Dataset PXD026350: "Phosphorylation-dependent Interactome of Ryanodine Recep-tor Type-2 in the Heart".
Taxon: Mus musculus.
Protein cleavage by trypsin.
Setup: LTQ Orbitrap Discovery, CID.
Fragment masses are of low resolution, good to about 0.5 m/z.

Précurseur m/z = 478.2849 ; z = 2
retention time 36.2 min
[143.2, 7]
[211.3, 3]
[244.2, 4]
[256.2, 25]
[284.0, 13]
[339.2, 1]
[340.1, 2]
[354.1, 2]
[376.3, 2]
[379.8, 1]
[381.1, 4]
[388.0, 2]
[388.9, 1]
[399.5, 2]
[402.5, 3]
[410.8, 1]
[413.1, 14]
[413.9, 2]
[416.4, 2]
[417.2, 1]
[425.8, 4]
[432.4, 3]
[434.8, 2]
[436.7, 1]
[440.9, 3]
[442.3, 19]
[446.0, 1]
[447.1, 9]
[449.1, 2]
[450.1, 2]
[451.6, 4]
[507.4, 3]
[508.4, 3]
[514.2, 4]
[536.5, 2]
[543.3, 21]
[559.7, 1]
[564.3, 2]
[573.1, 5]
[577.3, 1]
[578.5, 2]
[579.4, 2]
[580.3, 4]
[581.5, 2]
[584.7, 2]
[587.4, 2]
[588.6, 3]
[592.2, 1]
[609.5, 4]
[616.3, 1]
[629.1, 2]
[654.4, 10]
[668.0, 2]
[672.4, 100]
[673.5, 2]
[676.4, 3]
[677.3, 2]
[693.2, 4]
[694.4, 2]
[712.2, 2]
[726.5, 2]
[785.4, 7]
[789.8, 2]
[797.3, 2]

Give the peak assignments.
442.3: y4 | 543.3: y5 | 672.4: y6 | 785.4: y7 | 284.0: b2 | 413.1: b3 | 514.2: b4 | 654.4: y6-H2O | 143.2: a1 | 256.2: a2 | 413.9: b3 M+1 | 673.5: y6 M+1

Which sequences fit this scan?
(cam)-IIETPGIR, 85%

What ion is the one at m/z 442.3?
m/z 442.3 is labelled y4, which refers to the last 4 residues (PGIR), charge 1+.

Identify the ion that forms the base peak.
m/z 672.4 is y6: the last 6 residues (ETPGIR), charge 1+.